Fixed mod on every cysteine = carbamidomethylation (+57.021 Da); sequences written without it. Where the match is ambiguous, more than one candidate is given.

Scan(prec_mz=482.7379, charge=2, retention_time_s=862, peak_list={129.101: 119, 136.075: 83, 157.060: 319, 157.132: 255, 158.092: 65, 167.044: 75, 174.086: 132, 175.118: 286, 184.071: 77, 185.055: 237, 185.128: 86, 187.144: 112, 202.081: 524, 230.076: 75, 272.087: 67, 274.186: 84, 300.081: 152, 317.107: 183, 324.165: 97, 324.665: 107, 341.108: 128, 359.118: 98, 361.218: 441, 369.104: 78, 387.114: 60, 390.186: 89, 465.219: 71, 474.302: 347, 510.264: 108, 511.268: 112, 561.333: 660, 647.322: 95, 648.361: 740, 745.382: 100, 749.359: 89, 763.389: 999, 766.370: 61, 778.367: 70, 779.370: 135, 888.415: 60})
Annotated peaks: y1 +R = 175.118, y2 +V = 274.186, y3 +S = 361.218, y4 +L = 474.302, y5 +S = 561.333, y6 +S = 648.361, y7 +D = 763.389, b2 +SN = 202.081, b3 +D = 317.107, y1-NH3 = 158.092, y7-H2O = 745.382, b2-H2O = 184.071, b2-NH3 = 185.055, b3-NH3 = 300.081, b4-NH3 = 387.114, a2 = 174.086, int. ND = 230.076
Peptide matches:
- SNDSSLSVR (prob. 0.99)
Mods: none; Elemental formula: C37H65N13O17; Explained intensity: 67%; Source protein: DH domain-containing protein (rhgf-2, S6EZU2); Taxon: Caenorhabditis elegans; Precursor neutral mass: 963.461 Da; Residues whose order the peaks leave open: S1-N2

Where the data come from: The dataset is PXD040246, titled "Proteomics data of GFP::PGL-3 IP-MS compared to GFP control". The sample was prepared from Caenorhabditis elegans. Experimental condition: material: embryos; treatment: heat stress (26 °C); extract: GFP-Trap immunoprecipitation. Enzymatic digestion was performed using trypsin. These are HCD spectra acquired on Orbitrap Exploris 480.